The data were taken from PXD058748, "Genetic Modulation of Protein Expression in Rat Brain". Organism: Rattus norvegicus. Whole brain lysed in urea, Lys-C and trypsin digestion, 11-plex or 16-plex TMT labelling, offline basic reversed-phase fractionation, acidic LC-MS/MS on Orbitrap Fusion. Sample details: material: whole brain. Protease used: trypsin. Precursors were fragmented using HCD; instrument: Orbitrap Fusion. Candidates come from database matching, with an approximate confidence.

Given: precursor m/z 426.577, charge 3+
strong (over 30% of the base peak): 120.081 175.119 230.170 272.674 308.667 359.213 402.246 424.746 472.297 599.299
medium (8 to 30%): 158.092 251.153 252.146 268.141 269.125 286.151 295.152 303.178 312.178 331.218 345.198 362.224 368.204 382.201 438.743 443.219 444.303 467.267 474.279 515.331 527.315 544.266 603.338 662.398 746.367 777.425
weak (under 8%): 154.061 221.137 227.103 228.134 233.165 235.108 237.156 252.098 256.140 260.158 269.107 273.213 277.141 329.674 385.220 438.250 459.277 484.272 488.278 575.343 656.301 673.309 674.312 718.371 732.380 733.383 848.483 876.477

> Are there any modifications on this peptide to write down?
Yes. Mods: a TMT 6/10/11-plex tag on the N-terminus.

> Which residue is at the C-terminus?
Arginine (R).

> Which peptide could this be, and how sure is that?
(+229.16)-DRDFLVQR [very strong]

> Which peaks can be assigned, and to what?
120.081	immonium F
158.092	y1-NH3
175.119	y1
228.134	int. VQ
230.170	cleaved tag
251.153	b2^2
286.151	y2-NH3
303.178	y2
308.667	b3^2
345.198	b1
382.201	b4^2
385.220	y3-NH3
402.246	y3
438.743	b5^2
467.267	y7^2
484.272	b2-NH3
488.278	b6^2
515.331	y4
599.299	b3-NH3
662.398	y5
746.367	b4-NH3
777.425	y6
848.483	a5
876.477	b5
Probable second peptide in the scan: (+229.16)-ELMETMHR (3+, m/z 425.88): y2 312.178, y3 443.219, b2 472.297, y4 544.266, b3 603.338, y5 673.309, b4 732.380